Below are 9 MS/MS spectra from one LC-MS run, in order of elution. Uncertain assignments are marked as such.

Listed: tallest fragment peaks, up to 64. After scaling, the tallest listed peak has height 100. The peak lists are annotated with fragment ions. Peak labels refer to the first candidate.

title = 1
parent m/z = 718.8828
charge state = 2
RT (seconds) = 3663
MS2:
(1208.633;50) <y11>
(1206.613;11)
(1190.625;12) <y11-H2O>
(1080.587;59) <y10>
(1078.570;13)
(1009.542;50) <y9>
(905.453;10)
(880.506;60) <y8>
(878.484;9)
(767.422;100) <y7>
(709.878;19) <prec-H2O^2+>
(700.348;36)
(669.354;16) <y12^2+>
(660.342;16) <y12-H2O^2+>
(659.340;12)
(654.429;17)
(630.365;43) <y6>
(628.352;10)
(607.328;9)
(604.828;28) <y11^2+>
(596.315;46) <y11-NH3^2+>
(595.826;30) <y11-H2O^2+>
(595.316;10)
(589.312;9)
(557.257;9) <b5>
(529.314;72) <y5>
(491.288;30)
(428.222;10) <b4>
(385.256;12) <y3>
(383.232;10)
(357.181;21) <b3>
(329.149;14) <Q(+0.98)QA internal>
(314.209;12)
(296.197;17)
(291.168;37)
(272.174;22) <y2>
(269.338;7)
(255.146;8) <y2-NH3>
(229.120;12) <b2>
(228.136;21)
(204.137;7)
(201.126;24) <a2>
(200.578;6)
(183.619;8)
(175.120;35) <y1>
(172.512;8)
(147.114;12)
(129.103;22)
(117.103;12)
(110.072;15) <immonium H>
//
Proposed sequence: VQ(+0.98)QAELHTGSLPR - 99%
Modifications: deamidation on Q2 | Cleavages seen: 11 of 12 | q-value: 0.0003 | Source protein: Acetyl-CoA carboxylase 1 (ACACA, Q13085)

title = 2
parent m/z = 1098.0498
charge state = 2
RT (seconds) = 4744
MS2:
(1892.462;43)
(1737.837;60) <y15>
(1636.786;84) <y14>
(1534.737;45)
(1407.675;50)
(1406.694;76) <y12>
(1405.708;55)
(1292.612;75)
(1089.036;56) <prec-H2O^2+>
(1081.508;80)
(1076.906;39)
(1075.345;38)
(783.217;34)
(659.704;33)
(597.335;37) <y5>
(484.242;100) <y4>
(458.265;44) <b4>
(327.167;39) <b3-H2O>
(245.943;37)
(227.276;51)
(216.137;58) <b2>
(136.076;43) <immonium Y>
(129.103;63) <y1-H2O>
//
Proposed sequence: SKELTTEIDNN(-17.03)IEQISSYK - 15% or SKELTTEIDN(-17.03)NIEQISSYK - 15% or SKELTTEIDNNIEQ(-17.03)ISSYK - 10%

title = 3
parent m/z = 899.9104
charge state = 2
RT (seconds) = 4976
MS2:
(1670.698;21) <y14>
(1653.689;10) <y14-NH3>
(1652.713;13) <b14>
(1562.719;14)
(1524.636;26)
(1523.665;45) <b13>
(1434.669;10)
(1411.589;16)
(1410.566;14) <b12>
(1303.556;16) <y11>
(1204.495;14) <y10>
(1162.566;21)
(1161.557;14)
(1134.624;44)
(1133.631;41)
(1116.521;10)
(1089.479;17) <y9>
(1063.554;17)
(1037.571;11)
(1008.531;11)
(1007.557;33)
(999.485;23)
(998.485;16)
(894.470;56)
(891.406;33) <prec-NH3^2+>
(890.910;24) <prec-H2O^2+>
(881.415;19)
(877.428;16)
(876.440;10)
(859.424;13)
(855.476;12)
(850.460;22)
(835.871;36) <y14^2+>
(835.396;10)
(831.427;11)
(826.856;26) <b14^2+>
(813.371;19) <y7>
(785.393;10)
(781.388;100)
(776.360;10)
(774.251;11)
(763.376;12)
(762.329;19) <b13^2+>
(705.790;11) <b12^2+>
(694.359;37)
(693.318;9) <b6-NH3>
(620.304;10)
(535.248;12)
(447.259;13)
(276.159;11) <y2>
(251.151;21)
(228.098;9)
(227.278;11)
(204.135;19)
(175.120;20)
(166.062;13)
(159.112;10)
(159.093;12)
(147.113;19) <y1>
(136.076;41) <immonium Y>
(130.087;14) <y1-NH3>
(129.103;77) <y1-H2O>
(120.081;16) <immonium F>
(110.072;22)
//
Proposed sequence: KFGYVDFESAEDLEK + a sodium ion in place of a proton (+21.982 Da) (site open) - 90%
Source protein: Nucleolin (NCL, P19338)

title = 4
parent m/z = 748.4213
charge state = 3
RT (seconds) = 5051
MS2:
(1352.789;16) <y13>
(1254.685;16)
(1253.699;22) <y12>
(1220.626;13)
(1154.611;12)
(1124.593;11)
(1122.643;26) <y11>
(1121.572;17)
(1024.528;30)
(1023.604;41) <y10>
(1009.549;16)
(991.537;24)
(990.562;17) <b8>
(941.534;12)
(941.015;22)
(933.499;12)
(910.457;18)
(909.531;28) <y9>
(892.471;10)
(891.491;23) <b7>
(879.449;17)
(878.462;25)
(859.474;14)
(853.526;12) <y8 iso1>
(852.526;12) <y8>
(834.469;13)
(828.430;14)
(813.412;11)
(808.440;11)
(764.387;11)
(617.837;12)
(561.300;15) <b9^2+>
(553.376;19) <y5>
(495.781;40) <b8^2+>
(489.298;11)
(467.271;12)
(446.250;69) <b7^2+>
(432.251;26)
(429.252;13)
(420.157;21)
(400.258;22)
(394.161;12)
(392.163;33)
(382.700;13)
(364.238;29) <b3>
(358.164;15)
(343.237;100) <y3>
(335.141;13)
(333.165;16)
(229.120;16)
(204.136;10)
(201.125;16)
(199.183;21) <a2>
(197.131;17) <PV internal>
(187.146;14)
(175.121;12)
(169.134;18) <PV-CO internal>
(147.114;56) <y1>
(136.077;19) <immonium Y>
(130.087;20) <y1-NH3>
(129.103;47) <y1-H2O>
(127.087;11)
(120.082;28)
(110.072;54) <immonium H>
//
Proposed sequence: LLHYLGH(+57.02)VMVNGPTTPIPVK - 35%

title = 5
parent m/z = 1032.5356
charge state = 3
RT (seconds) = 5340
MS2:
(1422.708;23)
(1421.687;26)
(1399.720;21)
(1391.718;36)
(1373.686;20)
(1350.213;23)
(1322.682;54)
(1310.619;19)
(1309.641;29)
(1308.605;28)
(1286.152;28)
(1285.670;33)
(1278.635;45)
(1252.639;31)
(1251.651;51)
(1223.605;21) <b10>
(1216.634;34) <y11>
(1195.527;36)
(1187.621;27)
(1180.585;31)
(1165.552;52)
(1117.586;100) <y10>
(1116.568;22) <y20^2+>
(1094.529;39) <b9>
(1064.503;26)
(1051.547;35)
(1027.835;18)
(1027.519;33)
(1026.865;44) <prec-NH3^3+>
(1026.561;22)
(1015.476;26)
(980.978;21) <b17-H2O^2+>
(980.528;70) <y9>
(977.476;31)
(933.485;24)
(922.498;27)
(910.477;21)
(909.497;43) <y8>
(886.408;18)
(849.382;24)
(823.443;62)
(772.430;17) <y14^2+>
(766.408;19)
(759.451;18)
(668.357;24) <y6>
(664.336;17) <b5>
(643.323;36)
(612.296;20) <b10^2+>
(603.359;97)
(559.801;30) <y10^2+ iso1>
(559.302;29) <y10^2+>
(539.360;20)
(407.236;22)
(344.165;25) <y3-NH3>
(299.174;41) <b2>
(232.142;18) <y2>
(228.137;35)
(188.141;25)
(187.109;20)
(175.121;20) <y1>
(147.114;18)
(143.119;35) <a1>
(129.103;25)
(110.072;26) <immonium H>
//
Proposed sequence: (+57.02)-LQVEHTVTEEITDVDLVHAQIHVAEGR - 60%

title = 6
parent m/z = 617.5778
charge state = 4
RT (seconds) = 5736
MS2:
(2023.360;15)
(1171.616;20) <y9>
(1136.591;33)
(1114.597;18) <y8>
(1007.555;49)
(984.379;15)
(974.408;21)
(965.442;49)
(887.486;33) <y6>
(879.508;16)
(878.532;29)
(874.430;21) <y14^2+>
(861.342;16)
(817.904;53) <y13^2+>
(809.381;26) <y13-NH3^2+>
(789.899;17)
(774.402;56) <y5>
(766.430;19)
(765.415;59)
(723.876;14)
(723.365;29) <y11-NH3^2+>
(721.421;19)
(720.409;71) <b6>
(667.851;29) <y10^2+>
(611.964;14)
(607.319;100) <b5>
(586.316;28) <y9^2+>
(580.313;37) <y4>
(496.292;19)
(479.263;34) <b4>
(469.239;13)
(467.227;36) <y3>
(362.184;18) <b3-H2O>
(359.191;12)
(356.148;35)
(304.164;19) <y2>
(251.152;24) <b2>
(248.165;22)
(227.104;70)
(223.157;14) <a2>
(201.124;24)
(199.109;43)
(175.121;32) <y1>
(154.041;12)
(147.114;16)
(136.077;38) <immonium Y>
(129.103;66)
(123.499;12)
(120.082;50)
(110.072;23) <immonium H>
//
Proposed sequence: HIEVQILGDQYGNILH(+57.02)LYER - 75%

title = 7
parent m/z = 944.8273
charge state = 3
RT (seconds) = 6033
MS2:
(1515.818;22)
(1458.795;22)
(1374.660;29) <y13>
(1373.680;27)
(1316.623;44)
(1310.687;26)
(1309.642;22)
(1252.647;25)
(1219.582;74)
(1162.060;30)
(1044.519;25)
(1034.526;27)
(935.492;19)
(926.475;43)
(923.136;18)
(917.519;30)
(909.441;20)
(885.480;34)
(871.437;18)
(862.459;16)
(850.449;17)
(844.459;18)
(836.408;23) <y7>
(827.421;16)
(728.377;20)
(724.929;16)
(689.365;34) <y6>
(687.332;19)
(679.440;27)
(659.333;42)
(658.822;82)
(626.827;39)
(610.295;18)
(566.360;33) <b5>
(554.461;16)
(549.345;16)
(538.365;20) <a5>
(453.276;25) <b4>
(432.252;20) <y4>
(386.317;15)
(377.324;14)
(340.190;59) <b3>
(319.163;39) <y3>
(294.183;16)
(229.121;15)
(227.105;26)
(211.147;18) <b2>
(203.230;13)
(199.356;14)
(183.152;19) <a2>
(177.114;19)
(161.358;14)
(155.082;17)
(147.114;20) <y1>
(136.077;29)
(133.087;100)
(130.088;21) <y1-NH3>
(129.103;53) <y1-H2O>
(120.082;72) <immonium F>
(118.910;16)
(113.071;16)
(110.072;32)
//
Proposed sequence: LPELLC(+57.02)KNGVAFLGPPSEAM(+15.99)WALGDK with an M+3 precursor - 75% or LPELLC(+57.02)KN(+0.98)GVAFLGPPSEAM(+15.99)WALGDK with an M+2 precursor - 10%
Source protein: Acetyl-CoA carboxylase 2 (ACACB, O00763)

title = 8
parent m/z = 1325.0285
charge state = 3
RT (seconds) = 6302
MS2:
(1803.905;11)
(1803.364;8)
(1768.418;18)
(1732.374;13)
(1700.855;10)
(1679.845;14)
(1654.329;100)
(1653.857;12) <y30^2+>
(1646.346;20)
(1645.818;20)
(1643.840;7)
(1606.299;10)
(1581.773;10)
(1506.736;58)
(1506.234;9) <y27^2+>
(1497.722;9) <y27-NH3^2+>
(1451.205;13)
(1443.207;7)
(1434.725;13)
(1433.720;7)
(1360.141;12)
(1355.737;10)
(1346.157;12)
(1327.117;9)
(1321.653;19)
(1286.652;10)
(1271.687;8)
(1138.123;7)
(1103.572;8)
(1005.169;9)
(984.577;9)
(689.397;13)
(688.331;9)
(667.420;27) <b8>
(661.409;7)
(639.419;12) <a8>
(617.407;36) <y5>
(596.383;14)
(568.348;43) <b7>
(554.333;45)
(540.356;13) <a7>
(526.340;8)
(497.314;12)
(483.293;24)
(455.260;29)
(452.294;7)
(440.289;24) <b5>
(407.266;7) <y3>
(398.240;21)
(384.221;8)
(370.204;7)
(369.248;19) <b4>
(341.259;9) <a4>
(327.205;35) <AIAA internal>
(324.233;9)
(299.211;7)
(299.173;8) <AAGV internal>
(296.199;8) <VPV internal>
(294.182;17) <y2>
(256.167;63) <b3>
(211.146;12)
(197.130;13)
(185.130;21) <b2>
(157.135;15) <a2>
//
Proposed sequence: AIAIAAGVPVVPGTDAPITSLHEAHEFSNTYGFPIIFK with a sodium ion in place of a proton (+21.982 Da) (unlocalised) - 40%

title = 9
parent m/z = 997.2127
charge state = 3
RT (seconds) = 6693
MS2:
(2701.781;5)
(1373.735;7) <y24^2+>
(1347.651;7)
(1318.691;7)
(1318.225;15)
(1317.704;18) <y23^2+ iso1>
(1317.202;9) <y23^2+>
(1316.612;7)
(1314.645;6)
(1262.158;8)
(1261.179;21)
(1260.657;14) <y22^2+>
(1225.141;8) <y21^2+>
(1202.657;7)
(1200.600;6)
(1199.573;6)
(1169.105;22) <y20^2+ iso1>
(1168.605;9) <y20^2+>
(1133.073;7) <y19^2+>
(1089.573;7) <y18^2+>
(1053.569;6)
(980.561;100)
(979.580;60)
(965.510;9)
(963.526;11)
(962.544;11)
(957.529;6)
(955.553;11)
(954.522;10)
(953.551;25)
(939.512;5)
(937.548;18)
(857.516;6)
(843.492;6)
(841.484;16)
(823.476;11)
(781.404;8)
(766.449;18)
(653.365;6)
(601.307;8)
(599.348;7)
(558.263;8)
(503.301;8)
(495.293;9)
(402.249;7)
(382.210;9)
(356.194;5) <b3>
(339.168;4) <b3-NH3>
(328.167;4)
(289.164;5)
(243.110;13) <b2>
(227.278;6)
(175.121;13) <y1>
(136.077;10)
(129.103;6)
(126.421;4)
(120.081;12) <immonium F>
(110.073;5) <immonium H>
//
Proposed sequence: NQLLAIASSLFVAFQLRAQHFQENSR with an M+1 precursor - 90%
Modifications: none | Cleavages seen: 8 of 25 | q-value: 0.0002 | Source protein: Propionyl-CoA carboxylase alpha chain, mitochondrial (PCCA, P05165)

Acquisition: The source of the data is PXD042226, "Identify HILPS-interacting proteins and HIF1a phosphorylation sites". Organism(s): Homo sapiens. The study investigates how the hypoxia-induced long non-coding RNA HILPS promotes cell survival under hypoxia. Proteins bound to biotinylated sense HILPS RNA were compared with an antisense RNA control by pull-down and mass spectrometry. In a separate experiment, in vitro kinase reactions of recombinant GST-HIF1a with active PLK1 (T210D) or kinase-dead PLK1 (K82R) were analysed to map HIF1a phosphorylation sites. Sample conditions: material: RNA pull-down eluate; treatment: bait: biotinylated sense HILPS RNA. Digestion was done with trypsin. Acquisition: HCD on Q Exactive.